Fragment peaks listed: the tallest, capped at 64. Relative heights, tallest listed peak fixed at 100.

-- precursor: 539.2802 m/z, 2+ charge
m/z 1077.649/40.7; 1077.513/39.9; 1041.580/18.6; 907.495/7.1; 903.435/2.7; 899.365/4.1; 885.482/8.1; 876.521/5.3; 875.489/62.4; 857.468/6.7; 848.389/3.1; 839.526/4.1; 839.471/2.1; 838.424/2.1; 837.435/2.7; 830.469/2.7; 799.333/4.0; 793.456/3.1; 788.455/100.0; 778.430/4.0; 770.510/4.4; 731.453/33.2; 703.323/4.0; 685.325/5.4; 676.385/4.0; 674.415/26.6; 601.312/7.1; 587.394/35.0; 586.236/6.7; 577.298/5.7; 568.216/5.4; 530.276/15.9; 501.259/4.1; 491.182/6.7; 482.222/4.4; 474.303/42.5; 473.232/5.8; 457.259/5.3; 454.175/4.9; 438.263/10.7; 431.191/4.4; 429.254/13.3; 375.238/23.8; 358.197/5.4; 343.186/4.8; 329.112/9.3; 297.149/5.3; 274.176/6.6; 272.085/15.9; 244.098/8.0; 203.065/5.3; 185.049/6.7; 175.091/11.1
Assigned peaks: y3 +TVR 375.238, y4 +V 474.303, y5 +L 587.394, y6 +S 674.415, y7 +G 731.453, y8 +G 788.455, y9 +S 875.489, b2 +DS 203.065, b6 491.182, b8 +LV 703.323, b10 +TV 903.435, y9-H2O 857.468, b3-H2O 272.085, b4-H2O 329.112, b7-H2O 586.236, b8-H2O 685.325, parent-H2O++ 530.276
Top hit: DSSGGSLVTVR
Conf.: near certain
Modifications: none; Calculated monoisotopic mass: 1076.5462 Da; Share of listed intensity explained: 59%; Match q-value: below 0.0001; Source protein: Flavin-containing monooxygenase 5 (Fmo5, P97872); Precursor neutral mass: 1076.546 Da

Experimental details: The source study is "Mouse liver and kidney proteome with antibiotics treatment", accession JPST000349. This sample is of Mus musculus origin. Cleavage enzyme: trypsin. The instrument in this experiment was TripleTOF 5600.